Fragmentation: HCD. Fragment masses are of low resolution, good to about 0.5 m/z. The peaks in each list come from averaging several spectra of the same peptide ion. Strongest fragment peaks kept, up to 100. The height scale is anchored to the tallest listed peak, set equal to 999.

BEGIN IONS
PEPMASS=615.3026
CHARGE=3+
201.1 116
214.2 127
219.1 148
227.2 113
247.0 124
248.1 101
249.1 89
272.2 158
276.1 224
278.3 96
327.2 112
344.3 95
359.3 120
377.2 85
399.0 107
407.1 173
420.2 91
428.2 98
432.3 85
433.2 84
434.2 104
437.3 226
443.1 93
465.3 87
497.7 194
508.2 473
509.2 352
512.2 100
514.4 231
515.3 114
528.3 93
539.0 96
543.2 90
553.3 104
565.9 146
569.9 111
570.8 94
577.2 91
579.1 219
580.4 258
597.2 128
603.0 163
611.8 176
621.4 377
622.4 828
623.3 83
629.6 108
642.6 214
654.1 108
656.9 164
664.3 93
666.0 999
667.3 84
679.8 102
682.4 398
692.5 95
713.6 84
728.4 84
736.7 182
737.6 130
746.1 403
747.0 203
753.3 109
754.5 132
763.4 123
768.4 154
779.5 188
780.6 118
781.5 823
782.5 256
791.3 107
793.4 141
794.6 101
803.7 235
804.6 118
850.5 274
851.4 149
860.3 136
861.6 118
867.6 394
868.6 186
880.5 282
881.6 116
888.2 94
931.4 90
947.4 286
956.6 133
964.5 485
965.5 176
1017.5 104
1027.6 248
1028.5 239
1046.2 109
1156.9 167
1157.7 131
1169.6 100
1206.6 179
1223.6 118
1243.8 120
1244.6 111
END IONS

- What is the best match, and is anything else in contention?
  GITHGSEVVNGGDLAFDR
Confidence: almost certain, 99%

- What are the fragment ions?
  437.3: y3, 508.2: y4, 621.4: y5, 793.4: y7, 850.5: y8, 964.5: y9, 272.2: b3, 553.3: b6, 682.4: b7, 781.5: b8, 880.5: b9, 497.7: b10 2+, 1223.6: b13, 763.4: b8-H2O, 782.5: b8 M+1, 851.4: y8 M+1, 881.6: b9 M+1, 965.5: y9 M+1

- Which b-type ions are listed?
  b3, b6, b7, b8, b9, b10 and b13.